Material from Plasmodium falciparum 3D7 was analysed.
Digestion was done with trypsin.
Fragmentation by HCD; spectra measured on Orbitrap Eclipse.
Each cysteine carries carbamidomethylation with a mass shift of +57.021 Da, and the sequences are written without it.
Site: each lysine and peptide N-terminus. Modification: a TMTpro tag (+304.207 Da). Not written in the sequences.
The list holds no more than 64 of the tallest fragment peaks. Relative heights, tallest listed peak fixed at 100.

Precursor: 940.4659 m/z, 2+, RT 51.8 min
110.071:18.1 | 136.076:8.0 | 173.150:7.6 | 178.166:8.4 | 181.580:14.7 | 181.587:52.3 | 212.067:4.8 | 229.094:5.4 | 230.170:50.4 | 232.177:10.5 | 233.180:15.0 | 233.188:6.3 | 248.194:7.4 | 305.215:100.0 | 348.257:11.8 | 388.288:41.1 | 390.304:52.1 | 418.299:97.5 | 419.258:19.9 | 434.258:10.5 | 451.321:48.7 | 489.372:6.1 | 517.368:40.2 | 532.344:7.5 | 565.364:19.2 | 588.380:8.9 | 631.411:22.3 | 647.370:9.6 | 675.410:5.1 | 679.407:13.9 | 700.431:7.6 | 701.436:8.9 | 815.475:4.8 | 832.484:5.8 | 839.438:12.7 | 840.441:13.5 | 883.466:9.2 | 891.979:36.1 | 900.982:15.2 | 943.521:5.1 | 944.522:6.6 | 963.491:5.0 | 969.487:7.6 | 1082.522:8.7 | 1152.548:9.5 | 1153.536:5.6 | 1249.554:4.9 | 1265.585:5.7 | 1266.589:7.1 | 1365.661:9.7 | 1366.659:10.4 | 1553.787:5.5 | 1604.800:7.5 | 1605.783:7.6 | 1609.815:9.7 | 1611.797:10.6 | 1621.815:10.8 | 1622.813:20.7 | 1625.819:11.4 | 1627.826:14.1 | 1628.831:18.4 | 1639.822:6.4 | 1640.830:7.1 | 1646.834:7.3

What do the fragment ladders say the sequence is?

The 2+ precursor at m/z 940.4659 corresponds to a neutral mass of 1878.917 Da.

With water plus a proton (19.018) as the starting point, the y ladder from the C-terminus reads:
y1 451.321: +432.303 = K(+304.21)
y2 565.364: +114.043 = N
y3 679.407: +114.043 = N
y4 839.438: +160.031 = C(+57.02)
y6 1082.522: +243.084 = possibly D + Q, or E + N, or G + W
Step from the last y ion to MH+: 797.40 = a stretch that the mass alone does not identify

The b series is read from the N-terminus and starts from a proton (1.007):
b1 418.299: +417.292 = L/I with the terminal +304.21
b2 517.368: +99.069 = V
b3 631.411: +114.043 = N

Joining the ladders at b 631.411 and y 1082.522: 167.00 = S(+79.97)

Together the steps give LVNS(+79.97)<gap 243.084>CNNK, with each open stretch written as its mass. I and L are not distinguished.

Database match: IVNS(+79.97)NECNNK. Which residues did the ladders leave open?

243.084 = NE (calculated 243.086)
Peptide mass: 1878.916 Da (calculated).

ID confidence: near certain, 99%
What each peak is:
451.321 y1 +K
565.364 y2 +N
679.407 y3 +N
839.438 y4 +C
1082.522 y6 +NE
418.299 b1 +I
517.368 b2 +V
631.411 b3 +N
1265.585 y8-H3PO4
700.431 b4-H3PO4
943.521 b6-H3PO4
390.304 a1
489.372 a2
305.215 whole tag
840.441 y4 iso1
1266.589 y8-H3PO4 iso1